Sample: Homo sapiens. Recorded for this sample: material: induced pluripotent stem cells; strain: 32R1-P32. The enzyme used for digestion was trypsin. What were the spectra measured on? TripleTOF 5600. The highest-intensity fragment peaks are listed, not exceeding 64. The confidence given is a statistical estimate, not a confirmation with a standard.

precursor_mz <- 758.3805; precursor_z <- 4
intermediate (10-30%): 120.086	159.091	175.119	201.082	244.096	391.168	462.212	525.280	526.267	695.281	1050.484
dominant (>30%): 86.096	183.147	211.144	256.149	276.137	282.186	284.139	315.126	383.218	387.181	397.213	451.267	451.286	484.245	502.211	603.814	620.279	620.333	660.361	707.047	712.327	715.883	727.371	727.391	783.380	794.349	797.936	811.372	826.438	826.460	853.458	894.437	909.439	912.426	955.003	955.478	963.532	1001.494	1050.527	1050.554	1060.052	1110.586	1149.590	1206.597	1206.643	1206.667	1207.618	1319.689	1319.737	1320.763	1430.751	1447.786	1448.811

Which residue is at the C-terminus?
R, that is, arginine.

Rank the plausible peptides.
AENNPWVTPIADQFQLGVSHVFEYIR
ID confidence: 99%

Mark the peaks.
175.119	y1
451.267	y3
727.371	y5
826.438	y6
1050.527	y8
1149.590	y9
1206.643	y10
603.814	y10++
1319.689	y11
660.361	y11++
1447.786	y12
797.936	y13++
1060.052	y18++
707.047	y18+++
1110.586	y19++
315.126	b3
811.372	b7
912.426	b8
1430.751	y12-NH3
715.883	y12-NH3++
695.281	b6-NH3
794.349	b7-NH3
783.380	a7
211.144	int PI
276.137	int QF
284.139	int PW
86.096	Imm-L/I
159.091	Imm-W

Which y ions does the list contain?
y1, y3, y5, y6, y8, y9, y10, y11, y12, y13, y18 and y19.

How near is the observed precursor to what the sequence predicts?
Since the calculated m/z is 758.3832, the error works out to -3.5 ppm.